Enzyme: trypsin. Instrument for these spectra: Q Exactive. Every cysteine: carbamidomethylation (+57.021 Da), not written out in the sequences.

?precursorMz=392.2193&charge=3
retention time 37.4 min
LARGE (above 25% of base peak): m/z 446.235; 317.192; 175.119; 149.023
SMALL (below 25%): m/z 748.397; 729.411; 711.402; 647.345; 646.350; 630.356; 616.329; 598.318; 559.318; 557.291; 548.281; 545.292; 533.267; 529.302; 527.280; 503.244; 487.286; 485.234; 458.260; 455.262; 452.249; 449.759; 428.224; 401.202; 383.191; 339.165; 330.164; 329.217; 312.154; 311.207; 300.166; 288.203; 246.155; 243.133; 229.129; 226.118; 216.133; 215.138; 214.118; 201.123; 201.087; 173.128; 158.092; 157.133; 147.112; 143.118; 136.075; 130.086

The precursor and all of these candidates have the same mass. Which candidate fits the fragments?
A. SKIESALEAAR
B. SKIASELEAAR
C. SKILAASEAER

A, that is, SKIESALEAAR. b and y ions matched in the spectrum: 12 for A, 10 for B and 3 for C.

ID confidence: 0.99
Fragment annotation: {"y1+": 175.119, "y2+": 246.155, "y3+": 317.192, "y4+": 446.235, "y5+": 559.318, "y6+": 630.356, "b2+": 216.133, "b3+": 329.217, "b4+": 458.260, "b5+": 545.292, "b6+": 616.329, "b7+": 729.411, "y1-NH3+": 158.092, "y2-NH3+": 229.129, "y3-NH3+": 300.166, "y4-H2O+": 428.224, "b3-H2O+": 311.207, "b5-H2O+": 527.280, "b6-H2O+": 598.318, "b7-H2O+": 711.402, "int EA": 201.087, "int IE-CO": 215.138, "int IE": 243.133, "int IES-H2O": 312.154, "int IES": 330.164, "int IESA": 401.202}